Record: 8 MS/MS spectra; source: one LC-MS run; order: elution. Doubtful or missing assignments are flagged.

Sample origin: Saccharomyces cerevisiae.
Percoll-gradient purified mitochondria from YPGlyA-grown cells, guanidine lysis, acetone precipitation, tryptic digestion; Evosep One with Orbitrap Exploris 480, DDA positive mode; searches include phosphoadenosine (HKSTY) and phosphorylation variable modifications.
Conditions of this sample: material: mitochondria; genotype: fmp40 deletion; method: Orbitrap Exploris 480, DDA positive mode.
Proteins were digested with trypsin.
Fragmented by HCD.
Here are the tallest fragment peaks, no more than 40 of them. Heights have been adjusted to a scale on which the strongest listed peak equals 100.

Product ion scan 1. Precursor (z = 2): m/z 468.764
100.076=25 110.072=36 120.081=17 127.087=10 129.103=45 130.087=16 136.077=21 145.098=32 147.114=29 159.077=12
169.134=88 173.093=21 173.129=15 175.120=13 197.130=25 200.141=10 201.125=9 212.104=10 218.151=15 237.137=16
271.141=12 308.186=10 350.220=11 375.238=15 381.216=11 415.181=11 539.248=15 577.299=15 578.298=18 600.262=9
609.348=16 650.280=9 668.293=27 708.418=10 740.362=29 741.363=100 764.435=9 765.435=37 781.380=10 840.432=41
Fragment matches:
mz,ion
129.103,y1-H2O
145.098,a2
147.114,y1
136.077,Imm-Y
173.093,b2
130.087,y1-NH3
218.151,y2
381.216,y3
200.141,y2-H2O
212.104,b3-H2O
764.435,y7
201.125,y2-NH3
Top candidate: ATGVNIYAK (prob. 99%)
Modified residues: none
Calculated monoisotopic mass: 935.5076 Da
Observed mass: 935.513 Da
Order not shown by the fragments: A1-T2, G3-I6

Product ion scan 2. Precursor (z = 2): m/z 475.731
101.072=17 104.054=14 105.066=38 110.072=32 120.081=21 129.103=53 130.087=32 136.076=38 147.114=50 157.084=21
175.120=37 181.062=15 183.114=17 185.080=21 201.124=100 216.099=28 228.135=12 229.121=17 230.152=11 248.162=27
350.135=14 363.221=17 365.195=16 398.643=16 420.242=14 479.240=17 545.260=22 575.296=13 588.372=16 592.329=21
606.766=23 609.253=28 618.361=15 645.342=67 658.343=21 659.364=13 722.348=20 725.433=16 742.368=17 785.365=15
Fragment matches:
mz,ion
201.124,a2
129.103,y1-H2O
147.114,y1
130.087,y1-NH3
609.253,y5
545.260,y5-CH4SO
658.343,y6-CH4SO
722.348,y6
229.121,b2
104.054,Imm-M
Top candidate: DLLAM(ox)EDK (prob. 90%)
Modified residues: oxidation on M5
Calculated monoisotopic mass: 949.4426 Da
Observed mass: 949.447 Da
Order not shown by the fragments: D1-L2, A4-D7

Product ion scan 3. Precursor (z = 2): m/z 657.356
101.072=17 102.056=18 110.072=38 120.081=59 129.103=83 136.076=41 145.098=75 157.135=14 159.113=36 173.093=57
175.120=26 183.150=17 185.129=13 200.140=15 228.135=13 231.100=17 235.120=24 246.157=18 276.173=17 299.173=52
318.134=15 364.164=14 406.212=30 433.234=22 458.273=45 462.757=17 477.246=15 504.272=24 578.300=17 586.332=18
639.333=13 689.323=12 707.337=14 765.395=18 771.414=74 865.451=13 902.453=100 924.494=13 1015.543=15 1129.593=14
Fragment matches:
mz,ion
902.453,y8
771.414,y7
299.173,b3
458.273,y4
175.120,y1
586.332,y5
101.072,Imm-Q
1015.543,y9
157.135,a2
1129.593,y10
185.129,b2
639.333,b6-H2O
Top candidate: LANLMNAQPSVR (prob. 99%)
Modified residues: none
Calculated monoisotopic mass: 1312.6922 Da
Observed mass: 1312.697 Da
Order not shown by the fragments: L1-A2, N6-A7, P9-V11

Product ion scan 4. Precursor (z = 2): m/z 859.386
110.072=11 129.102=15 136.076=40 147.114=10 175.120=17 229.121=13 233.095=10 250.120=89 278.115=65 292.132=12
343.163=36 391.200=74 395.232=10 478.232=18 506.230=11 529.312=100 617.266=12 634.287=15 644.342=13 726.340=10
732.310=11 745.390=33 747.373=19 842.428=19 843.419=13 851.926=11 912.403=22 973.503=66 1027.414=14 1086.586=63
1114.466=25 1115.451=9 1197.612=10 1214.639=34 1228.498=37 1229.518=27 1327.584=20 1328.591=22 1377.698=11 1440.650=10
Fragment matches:
mz,ion
250.120,a2
391.200,b3
278.115,b2
136.076,Imm-Y
1228.498,y11
1114.466,y10
1328.591,y12 isotope
912.403,y8
1327.584,y12
129.102,y1-H2O
1027.414,y9
147.114,y1
395.232,y3
726.340,y6
1440.650,y13
Top candidate: NYLVNSDGESDEFTK (prob. 99%)
Modified residues: none
Calculated monoisotopic mass: 1716.7479 Da
Observed mass: 1716.757 Da
Order not shown by the fragments: N1-Y2, G8-E9, S10-E12, F13-T14

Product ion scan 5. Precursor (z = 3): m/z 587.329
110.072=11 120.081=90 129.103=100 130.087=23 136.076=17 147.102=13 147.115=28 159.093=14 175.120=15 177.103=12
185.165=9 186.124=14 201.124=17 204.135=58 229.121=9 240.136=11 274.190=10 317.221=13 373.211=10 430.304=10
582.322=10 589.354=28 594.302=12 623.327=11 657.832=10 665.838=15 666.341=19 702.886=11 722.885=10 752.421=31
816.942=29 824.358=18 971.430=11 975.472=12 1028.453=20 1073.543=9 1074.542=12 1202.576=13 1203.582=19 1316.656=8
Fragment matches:
mz,ion
129.103,y1-H2O
204.135,y2
147.115,y1
130.087,y1-NH3
666.341,b11++ isotope
665.838,b11++
186.124,y2-H2O
317.221,y3
240.136,b2-H2O
430.304,y4
Top candidate: KEVLTREDMIDLLGK (prob. 90%)
Modified residues: none
Calculated monoisotopic mass: 1758.9550 Da
Observed mass: 1758.965 Da
Order not shown by the fragments: K1-D11

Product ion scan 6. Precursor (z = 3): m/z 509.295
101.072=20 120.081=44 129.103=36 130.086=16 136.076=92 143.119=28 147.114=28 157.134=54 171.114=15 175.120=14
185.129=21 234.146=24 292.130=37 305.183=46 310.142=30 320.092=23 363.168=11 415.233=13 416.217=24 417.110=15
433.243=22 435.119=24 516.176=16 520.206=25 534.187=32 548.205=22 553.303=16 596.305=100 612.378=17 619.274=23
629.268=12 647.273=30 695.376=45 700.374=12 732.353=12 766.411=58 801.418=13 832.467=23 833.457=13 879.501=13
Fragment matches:
mz,ion
136.076,Imm-Y
120.081,Imm-F
129.103,y1-H2O
147.114,y1
101.072,Imm-Q
612.378,b5
553.303,y5
130.086,y1-NH3
801.418,y7
700.374,y6
Top candidate: KLQEIITFYSGVK (prob. 90%)
Modified residues: none
Calculated monoisotopic mass: 1524.8552 Da
Observed mass: 1524.863 Da
Order not shown by the fragments: K1-I5, Y9-V12

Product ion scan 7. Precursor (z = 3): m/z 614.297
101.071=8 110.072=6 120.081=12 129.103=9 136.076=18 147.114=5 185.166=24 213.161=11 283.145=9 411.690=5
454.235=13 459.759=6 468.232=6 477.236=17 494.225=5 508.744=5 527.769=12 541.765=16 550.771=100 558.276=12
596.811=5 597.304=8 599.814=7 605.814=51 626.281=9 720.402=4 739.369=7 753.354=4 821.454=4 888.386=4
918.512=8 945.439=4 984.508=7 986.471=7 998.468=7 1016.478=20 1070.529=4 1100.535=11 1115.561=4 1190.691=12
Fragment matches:
mz,ion
136.076,Imm-Y
626.281,y5
129.103,y1-H2O
101.071,Imm-Q
739.369,y6
147.114,y1
Top candidate: NMGTQIQSEIISDYNK (prob. 60%)
Observed mass: 1839.869 Da

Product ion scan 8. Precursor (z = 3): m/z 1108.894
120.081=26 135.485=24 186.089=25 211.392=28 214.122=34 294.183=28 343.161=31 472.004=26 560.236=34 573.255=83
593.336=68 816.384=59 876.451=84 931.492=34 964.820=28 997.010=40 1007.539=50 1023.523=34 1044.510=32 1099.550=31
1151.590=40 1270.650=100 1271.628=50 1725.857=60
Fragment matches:
mz,ion
1270.650,y23++
876.451,y8
573.255,b5
593.336,y5
1151.590,y11
560.236,internal PGFEE
214.122,b2
1023.523,y9
343.161,b3
294.183,y2
120.081,Imm-F
Top candidate: VNETEVLPGFEEQKPMVFVGAFPADGIEFK (prob. 90%)
Modified residues: none
Calculated monoisotopic mass: 3323.6424 Da
Observed mass: 3323.660 Da
Order not shown by the fragments: V1-N2, T4-E5, V6-L7, P8-V19, G20-A21, P23-D25, G26-E28, F29-K30